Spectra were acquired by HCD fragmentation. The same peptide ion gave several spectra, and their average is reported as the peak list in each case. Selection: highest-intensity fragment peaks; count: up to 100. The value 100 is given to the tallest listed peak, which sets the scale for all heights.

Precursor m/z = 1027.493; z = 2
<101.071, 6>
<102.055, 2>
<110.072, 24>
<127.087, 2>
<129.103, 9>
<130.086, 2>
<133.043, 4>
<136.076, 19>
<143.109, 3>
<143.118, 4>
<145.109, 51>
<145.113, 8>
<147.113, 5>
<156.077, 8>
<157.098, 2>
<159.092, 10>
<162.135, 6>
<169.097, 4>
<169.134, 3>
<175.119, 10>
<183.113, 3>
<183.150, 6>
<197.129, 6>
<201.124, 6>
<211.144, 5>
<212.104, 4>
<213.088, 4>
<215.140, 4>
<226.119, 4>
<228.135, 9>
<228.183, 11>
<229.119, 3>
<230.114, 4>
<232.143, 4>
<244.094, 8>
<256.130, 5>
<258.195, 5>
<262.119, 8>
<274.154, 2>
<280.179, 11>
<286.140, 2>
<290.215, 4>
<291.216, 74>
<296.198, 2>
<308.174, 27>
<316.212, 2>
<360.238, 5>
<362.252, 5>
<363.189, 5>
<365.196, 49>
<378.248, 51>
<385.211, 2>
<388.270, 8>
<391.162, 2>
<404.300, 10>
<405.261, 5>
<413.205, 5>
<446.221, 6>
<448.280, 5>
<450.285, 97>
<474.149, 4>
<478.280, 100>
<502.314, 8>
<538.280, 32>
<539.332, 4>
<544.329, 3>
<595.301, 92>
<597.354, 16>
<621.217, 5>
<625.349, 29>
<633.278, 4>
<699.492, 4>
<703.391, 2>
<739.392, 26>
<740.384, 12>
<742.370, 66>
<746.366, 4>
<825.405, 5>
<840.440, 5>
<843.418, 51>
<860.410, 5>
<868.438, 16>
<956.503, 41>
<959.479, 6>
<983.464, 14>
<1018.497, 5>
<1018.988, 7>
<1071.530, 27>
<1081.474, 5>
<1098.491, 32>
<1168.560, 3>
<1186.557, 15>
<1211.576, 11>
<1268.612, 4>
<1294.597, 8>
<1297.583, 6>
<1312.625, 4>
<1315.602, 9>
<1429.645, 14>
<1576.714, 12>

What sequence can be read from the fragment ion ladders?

Neutral mass 2052.971 Da (precursor m/z 1027.493, 2+).

Series: y; read from: C-terminus; start: water plus a proton (19.018):
y1 291.216: +272.198 = K(+144.10)
y2 378.248: +87.032 = S
y ion 538.280: +160.032 = a gap that fits C + G (order open)
y ion 595.301: +57.021 = G
y ion 742.370: +147.069 = F
y ion 843.418: +101.048 = T
y ion 956.503: +113.085 = L/I
y ion 1071.530: +115.027 = D
y ion 1186.557: +115.027 = D
y ion 1315.602: +129.045 = E
y ion 1429.645: +114.043 = N
y ion 1576.714: +147.069 = F
Intact peptide (MH+) less the final y ion: 477.26 = a gap that fits F + W, after taking off the terminal +144.10 (order open)

Starting from a proton (1.007), the b series reads from the N-terminus:
b1 308.174: +307.167 = Y with the terminal +144.10
b2 365.196: +57.022 = G
b3 478.280: +113.084 = L/I
b4 625.349: +147.069 = F
b5 739.392: +114.043 = N
b6 868.438: +129.046 = E
b7 983.464: +115.026 = D
b8 1098.491: +115.027 = D
b9 1211.576: +113.085 = L/I
b10 1312.625: +101.049 = T

From these steps alone: [iTRAQ4plex]-YGLFNEDDLTFG{160.032}SK[iTRAQ4plex]. L is written for L/I.

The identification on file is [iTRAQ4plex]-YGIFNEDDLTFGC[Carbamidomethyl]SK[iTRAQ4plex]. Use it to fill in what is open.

160.032: C[Carbamidomethyl], 160.031 by calculation
Its calculated mass is 2052.971 Da, and the precursor gives 2052.971.

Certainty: very high, 99%
Ion assignments: 478.280 [b3], 450.285 [a3], 595.301 [y4], 291.216 [y1], 742.370 [y5], 843.418 [y6], 378.248 [y2], 145.109 [cleaved tag], 365.196 [b2], 956.503 [y7], 538.280 [y3], 1098.491 [b8], 625.349 [b4], 1071.530 [y8], 308.174 [b1], 739.392 [b5], 136.076 [imm(Y)], 597.354 [a4], 868.438 [b6], 1186.557 [y9], 1429.645 [y11], 983.464 [b7], 740.384 [b5 iso1], 1576.714 [y12], 1211.576 [b9], 280.179 [a1], 1315.602 [y10], 244.094 [internal NE], 262.119 [internal FN], 1018.988 [p-NH3++], 1297.583 [y10-H2O], 201.124 [internal DL-CO], 197.129 [internal LT-H2O], 1081.474 [b8-NH3], 840.440 [a6], 1018.497 [p-H2O++], 825.405 [y6-H2O], 360.238 [y2-H2O], 215.140 [internal LT], 1312.625 [b10], 133.043 [imm(C(cam))], 474.149 [internal NEDD], 229.119 [internal DL], 102.055 [imm(E)], 391.162 [internal FNE]